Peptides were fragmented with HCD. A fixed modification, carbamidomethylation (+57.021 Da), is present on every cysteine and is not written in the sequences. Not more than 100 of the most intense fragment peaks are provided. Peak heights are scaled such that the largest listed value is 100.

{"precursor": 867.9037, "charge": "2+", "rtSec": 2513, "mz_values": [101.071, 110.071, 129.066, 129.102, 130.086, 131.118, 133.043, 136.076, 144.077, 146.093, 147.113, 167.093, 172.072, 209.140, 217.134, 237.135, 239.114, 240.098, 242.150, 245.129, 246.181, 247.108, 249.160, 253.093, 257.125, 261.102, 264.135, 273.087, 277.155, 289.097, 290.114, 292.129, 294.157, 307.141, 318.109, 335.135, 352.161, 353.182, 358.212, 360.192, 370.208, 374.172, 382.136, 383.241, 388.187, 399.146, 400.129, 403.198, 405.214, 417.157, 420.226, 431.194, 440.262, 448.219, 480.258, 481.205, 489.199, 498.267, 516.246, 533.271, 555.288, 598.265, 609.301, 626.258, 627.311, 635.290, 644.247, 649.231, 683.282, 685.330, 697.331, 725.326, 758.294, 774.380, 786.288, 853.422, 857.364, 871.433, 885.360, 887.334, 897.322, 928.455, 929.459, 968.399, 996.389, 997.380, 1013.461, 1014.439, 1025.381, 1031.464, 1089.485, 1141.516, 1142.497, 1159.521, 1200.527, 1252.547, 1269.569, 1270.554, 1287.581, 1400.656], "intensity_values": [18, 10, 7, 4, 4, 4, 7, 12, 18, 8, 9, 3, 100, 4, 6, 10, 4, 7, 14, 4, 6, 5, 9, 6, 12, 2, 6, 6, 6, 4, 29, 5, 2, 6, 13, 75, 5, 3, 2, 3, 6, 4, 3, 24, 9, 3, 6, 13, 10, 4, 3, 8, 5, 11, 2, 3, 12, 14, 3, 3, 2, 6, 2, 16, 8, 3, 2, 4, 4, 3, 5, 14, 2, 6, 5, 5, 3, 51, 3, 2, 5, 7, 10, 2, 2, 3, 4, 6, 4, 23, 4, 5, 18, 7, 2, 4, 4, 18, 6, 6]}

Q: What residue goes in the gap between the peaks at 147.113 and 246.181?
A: It works out to 99.068, which fits valine (V) (residue mass 99.068).

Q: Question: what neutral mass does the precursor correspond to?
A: M = (m/z − 1.00728) × 2 = 1733.793 Da.

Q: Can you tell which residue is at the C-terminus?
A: Lysine (K)

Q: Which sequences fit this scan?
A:
* (carb)-QYLQQCPFEDHVK (99%)

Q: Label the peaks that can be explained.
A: y(1) 147.113, y(2) 246.181, y(3) 383.241, y(4) 498.267, y(5) 627.311, y(6) 774.380, y(7) 871.433, y(8) 1031.464, y(9) 1159.521, y(10) 1287.581, y(11) 1400.656, b(1) 172.072, b(2) 335.135, b(3) 448.219, y(1)-H2O 129.102, y(1)-NH3 130.086, y(4)-H2O 480.258, y(5)-H2O 609.301, y(7)-H2O 853.422, y(8)-H2O 1013.461, y(8)-NH3 1014.439, y(9)-H2O 1141.516, y(9)-NH3 1142.497, y(10)-H2O 1269.569, y(10)-NH3 1270.554, y(10)-H2O 2+ 635.290, b(2)-NH3 318.109, b(3)-NH3 431.194, a(1) 144.077, a(2) 307.141, a(3) 420.226, int. HV-CO 209.140, int. PF-CO 217.134, int. HV 237.135, int. LQ 242.150, int. PF 245.129, int. YL-CO 249.160, int. DH 253.093, int. QQ 257.125, int. QC-CO 261.102, int. YL 277.155, int. QC 289.097, int. DHV 352.161, int. LQQ 370.208, int. PFE 374.172, int. EDH 382.136, int. YLQ 405.214, int. QQC 417.157, int. EDHV 481.205, int. PFED 489.199, int. YLQQ 533.271, int. PFEDH 626.258, int. PFEDHV 725.326, imm(Q) 101.071, imm(H) 110.071, imm(C(cam)) 133.043, imm(Y) 136.076